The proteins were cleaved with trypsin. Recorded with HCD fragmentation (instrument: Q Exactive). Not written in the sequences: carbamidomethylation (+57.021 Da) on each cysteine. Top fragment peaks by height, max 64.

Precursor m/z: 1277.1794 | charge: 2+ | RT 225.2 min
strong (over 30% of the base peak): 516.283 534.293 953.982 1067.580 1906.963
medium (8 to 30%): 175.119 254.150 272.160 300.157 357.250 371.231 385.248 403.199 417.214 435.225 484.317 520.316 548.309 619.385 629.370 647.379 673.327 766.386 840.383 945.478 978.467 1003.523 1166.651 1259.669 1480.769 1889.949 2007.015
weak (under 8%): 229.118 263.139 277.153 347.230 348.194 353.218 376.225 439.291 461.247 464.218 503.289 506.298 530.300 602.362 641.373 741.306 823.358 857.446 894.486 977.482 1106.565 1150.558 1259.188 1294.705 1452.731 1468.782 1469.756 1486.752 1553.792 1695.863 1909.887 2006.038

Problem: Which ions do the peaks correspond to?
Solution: 347.23 = y3 +TVK; 641.37 = y5 +FF; 857.45 = y7 +SE; 1067.58 = y9 +PL; 1166.65 = y10 +V; 1294.71 = y11 +Q; 1480.77 = y13 +GE; 1695.86 = y15 +SQ; 1906.96 = y17 +PN; 953.98 = y17^2; 2006.04 = y18 +V; 1003.52 = y18^2; 272.16 = b3 +LSA; 385.25 = b4 +I; 548.31 = b5 +Y; 647.38 = b6 +V; 1486.75 = b14; 1889.95 = y17-17; 945.48 = y17-17^2; 254.15 = b3-18; 530.30 = b5-18; 629.37 = b6-18; 357.25 = a4; 520.32 = a5; 619.39 = a6; 263.14 = internal-YV; 277.15 = internal-IY; 348.19 = internal-AIY; 376.23 = internal-IYV; 435.23 = internal-SAIY

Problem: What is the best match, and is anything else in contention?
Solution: LSAIYVPNSQGEQVPLSEFFTVK
Probability: 90%

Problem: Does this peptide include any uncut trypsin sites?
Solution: There are none.

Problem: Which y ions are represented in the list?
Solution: y3, y5, y7, y9, y10, y11, y13, y15, y17 and y18.